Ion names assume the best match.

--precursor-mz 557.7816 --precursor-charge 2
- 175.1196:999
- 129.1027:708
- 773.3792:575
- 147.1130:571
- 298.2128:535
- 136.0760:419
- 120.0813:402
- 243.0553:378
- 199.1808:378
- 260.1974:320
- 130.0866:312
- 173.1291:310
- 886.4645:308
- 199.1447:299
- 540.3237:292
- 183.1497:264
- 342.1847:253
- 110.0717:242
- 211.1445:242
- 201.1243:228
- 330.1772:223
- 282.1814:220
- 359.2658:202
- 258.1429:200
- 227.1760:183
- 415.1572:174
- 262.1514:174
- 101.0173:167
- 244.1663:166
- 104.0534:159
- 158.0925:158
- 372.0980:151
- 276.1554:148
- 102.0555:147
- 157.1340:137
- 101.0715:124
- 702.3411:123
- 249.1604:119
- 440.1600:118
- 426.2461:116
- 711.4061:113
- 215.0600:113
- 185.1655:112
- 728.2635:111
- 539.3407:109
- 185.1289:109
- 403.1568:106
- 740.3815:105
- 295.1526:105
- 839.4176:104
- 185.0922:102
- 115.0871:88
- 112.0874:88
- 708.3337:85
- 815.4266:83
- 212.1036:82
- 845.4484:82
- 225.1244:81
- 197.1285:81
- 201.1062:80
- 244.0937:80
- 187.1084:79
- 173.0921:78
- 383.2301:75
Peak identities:
mz,ion
175.1196,y1 +R
262.1514,y2 +S
295.1526,y5(2+) +PTE
773.3792,y7 +PS
886.4645,y8 +L
342.1847,b3 +MPL
158.0925,y1-17
201.1062,a2
102.0555,imm(E)
104.0534,imm(M)
112.0874,imm(R-17)
Interpretation: MPLPSPTESR
Confidence: 99%
PTMs: none
Error: -0.2 ppm
Bonds covered: 5 of 9
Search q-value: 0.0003
Organism: Homo sapiens
Precursor neutral mass: 1113.549 Da
Order not fixed by the main ion series: M1-P2, P4-S5, P6-E8

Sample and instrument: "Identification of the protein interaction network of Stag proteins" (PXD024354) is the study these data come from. Species sampled: Homo sapiens. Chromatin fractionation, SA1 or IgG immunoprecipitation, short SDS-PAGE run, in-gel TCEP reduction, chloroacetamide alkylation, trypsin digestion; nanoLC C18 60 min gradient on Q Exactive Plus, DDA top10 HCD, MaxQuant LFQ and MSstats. Experimental condition: strain: HCT116 RAD21-mAID-mClover OsTIR1; material: chromatin-bound protein immunoprecipitate. The digest was prepared with trypsin. Fragments with a clear isotope pattern were recalculated as singly charged ions.